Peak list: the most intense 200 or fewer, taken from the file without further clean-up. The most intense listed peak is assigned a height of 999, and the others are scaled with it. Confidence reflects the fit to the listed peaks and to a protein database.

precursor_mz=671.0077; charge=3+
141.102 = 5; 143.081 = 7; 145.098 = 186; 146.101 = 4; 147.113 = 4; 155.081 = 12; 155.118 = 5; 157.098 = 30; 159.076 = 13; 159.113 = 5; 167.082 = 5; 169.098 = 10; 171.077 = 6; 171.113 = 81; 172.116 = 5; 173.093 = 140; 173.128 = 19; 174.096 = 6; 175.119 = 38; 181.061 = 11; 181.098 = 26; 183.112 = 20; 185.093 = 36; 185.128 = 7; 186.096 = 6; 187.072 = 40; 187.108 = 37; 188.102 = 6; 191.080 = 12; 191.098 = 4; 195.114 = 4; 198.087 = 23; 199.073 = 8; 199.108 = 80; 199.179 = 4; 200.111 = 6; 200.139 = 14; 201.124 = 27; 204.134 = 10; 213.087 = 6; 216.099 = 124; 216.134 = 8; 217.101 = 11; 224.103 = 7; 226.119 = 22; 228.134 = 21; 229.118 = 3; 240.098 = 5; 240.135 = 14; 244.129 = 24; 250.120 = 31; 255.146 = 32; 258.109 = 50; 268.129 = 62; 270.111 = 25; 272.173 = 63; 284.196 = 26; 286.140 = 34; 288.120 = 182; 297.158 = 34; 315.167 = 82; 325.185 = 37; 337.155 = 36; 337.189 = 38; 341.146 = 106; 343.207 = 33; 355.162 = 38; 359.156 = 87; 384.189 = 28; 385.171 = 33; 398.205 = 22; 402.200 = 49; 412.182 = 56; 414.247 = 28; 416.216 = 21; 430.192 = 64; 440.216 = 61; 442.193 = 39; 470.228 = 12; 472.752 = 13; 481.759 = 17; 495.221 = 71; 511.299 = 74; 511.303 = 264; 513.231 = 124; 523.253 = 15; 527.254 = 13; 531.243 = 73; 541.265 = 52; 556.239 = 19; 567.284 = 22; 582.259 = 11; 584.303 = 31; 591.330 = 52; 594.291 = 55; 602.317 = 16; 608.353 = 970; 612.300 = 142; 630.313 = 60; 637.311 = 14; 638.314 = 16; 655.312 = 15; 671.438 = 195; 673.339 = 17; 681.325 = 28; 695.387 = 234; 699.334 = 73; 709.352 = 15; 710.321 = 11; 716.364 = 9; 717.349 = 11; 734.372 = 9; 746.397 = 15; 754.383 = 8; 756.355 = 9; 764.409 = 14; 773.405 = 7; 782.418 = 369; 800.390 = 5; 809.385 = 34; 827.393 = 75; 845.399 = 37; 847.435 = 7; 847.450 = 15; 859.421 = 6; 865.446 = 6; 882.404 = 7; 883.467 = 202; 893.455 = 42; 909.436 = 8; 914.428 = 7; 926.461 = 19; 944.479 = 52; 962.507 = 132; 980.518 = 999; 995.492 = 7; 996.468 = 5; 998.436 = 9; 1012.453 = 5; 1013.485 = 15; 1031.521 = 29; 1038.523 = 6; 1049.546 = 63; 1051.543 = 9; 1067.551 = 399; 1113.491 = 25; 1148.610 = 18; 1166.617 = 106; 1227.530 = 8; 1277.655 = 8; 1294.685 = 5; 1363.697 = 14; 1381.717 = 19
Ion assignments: y1 = 175.12, y2 = 272.17, y3 = 343.21, y4 = 414.25, y5 = 511.30, y6 = 608.35, y7 = 695.39, y8 = 782.42, y9 = 883.47, y10 = 980.52, y11 = 1067.55, y12 = 1166.62, y13 = 1294.69, y14 = 1381.72, b2 = 173.09, b3 = 288.12, b4 = 359.16, b5 = 430.19, b6 = 531.24, b7 = 630.31, b8 = 717.35, b9 = 845.40, b10 = 944.48, y2-NH3 = 255.15, y6-NH3 = 591.33, y8-H2O = 764.41, y9-H2O = 865.45, y10-H2O = 962.51, y10-H2O 2+ = 481.76, y11-H2O = 1049.55, y12-H2O = 1148.61, y13-NH3 = 1277.66, y14-H2O = 1363.70, b2-H2O = 155.08, b3-H2O = 270.11, b4-H2O = 341.15, b5-H2O = 412.18, b6-H2O = 513.23, b7-H2O = 612.30, b8-H2O = 699.33, b9-H2O = 827.39, b10-H2O = 926.46, b11-H2O = 1013.49, a2 = 145.10, a5 = 402.20, a7 = 602.32, int PA-CO = 141.10, int AA = 143.08, int SP-CO = 157.10, int AD-CO = 159.08, int VS-CO = 159.11, int SP-H2O = 167.08, int PA = 169.10, int PT-CO = 171.11, int TV-CO = 173.13, int PT-H2O = 181.10, int TV-H2O = 183.11, int SP = 185.09, int AD = 187.07, int VS = 187.11, int SQ-CO = 188.10, int PP = 195.11, int SQ-H2O = 198.09, int PT = 199.11, int QV-CO = 200.14, int TV = 201.12, int SQ = 216.10, int AAT-H2O = 226.12, int QV = 228.13, int PAA = 240.14, int AAT = 244.13, int ADA = 258.11, int SPT-H2O = 268.13, int SPT = 286.14, int VSQ-H2O = 297.16, int VSQ = 315.17, int PPAA = 337.19, int TVSQ = 416.22, int PTSSP = 470.23, a2 isotope = 146.10, int PT-CO isotope = 172.12, b2 isotope = 174.10, int SP isotope = 186.10, int PT isotope = 200.11, int SQ isotope = 217.10
Candidate sequences: {"TADAATVSQVSPTSSPPAAPR": 0.99}
Modified residues: none; Intensity explained: 80%; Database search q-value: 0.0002; Order taken from the database: T1-A2

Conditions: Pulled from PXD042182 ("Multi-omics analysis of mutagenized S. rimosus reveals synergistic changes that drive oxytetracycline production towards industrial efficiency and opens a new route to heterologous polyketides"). The sample was obtained from Streptomyces rimosus subsp. rimosus. Sample details: material: cells. Protease for the digest: trypsin. The data come from Q Exactive HF. Note that fragments of known charge are reported as if singly charged.